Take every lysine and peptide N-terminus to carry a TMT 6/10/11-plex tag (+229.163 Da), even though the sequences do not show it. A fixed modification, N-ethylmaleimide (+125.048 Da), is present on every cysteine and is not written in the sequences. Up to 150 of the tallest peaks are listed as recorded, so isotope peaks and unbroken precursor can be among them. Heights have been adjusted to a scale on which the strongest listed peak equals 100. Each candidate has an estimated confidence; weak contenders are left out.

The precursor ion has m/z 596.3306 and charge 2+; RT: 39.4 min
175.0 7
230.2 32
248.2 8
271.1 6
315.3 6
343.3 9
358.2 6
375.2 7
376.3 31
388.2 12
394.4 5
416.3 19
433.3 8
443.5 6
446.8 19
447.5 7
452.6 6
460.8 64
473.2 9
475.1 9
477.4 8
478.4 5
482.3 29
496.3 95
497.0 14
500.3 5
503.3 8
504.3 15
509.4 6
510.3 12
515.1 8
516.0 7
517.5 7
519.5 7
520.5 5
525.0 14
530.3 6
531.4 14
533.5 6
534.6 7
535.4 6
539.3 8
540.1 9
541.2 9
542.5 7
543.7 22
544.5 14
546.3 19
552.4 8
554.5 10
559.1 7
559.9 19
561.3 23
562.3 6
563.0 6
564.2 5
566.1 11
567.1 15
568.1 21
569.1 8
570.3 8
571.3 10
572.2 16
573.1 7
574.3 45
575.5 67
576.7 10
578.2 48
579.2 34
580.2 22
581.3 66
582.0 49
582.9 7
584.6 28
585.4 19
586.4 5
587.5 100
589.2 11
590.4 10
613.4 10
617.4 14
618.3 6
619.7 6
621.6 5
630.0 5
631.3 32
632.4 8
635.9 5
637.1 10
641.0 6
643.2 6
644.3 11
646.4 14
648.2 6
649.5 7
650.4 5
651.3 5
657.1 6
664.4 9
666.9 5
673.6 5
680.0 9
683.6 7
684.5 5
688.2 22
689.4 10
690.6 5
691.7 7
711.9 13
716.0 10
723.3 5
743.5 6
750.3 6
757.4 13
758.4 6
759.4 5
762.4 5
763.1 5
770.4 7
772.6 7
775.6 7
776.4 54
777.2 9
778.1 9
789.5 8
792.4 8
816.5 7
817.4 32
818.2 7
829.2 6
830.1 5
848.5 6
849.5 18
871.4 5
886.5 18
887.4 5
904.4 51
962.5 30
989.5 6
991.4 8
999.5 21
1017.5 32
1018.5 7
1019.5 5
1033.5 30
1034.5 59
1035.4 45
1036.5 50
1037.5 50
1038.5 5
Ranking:
#1 WSQWSLR (0.98)
Modified residues: only the fixed ones; Monoisotopic mass: 1190.6399 Da; Backbone bonds with an ion: 6 of 6; From protein: Protoporphyrinogen oxidase (Ppox, P51175); Position in protein: 224-230; Precursor neutral mass: 1190.647 Da; Order taken from the database: none
Peak identities: y1+ at 175.0, y2-NH3+ at 271.1, y3-NH3+ at 358.2, y3+ at 375.2, a1+ at 388.2, b1+ at 416.3, b2+ at 503.3, y4+ at 561.3, y4+ isotope at 562.3, p-H2O++ at 587.5, b3+ at 631.3, b3+ isotope at 632.4, y5+ at 689.4, y6+ at 776.4, y6+ isotope at 777.2, b4+ at 817.4, b4+ isotope at 818.2, b5-H2O+ at 886.5, b5+ at 904.4, b6-H2O+ at 999.5, b6+ at 1017.5, b6+ isotope at 1018.5

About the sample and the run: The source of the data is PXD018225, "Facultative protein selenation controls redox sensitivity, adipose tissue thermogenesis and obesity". The sample material stems from Mus musculus. For digestion, trypsin was used. Recorded with CID fragmentation (instrument: LTQ Orbitrap Velos). The fragment scans are low resolution (about ±0.5 m/z).